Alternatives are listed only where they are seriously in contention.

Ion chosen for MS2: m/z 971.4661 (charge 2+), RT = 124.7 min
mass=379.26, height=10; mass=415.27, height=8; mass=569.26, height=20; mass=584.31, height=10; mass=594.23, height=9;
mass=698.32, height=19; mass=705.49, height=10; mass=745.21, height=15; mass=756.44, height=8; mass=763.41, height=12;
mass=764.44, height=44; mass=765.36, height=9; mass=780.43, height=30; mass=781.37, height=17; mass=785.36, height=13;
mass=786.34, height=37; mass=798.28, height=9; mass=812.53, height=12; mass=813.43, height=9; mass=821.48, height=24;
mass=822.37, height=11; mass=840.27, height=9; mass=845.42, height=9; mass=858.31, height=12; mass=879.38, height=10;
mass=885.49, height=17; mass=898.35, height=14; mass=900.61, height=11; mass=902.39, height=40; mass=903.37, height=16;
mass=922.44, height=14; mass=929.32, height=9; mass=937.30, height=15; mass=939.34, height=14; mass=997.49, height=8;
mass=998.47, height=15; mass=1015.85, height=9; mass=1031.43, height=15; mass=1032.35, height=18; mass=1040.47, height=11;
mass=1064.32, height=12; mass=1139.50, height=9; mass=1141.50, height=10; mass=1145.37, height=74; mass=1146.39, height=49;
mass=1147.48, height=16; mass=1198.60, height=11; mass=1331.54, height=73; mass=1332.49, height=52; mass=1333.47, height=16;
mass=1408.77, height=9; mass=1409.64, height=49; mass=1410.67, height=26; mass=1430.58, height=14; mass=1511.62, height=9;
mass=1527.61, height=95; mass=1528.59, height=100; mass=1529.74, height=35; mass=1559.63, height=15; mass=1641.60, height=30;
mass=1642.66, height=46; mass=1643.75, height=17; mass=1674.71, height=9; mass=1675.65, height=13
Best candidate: NSVNPVWNEGFEWDLK[Label:13C(6)15N(2)] [secure]
Chemical formula: C83[13C]6H124N20[15N]2O27; Calculated monoisotopic mass: 1940.9148 Da; Explained intensity: 52%; Bonds covered: 12 of 15; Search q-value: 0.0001
Fragment annotation:
y4 569.26
y5 +E 698.32
y6 +F 845.42
y7 +G 902.39
y8 +E 1031.43
y9 +N 1145.37
y10 +W 1331.54
y11 +V 1430.58
y12 +P 1527.61
y12 2+ 764.44
y13 +N 1641.60
y13 2+ 821.48
b4 415.27
b9 1040.47
b13 1559.63
b14 +D 1674.71
b6-NH3 594.23
y7 13C 903.37
y9 13C 1146.39
y10 13C 1332.49
y12 13C 1528.59

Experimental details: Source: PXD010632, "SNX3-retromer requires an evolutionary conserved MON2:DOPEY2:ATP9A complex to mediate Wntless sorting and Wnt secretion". This sample is of Homo sapiens origin. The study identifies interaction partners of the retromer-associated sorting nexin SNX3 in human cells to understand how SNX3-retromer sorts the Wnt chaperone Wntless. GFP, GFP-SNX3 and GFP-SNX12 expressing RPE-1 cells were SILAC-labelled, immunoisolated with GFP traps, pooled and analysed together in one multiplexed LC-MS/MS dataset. Experimental condition: strain: RPE-1; material: cell lysate; extract: GFP nanotrap immunoprecipitation; silac channels: GFP (light), GFP-SNX3 (medium), GFP-SNX12 (heavy). The enzyme used for digestion was trypsin. Instrument and fragmentation method: LTQ Orbitrap Velos, CID. MS2 resolution: low (0.5 m/z tolerance).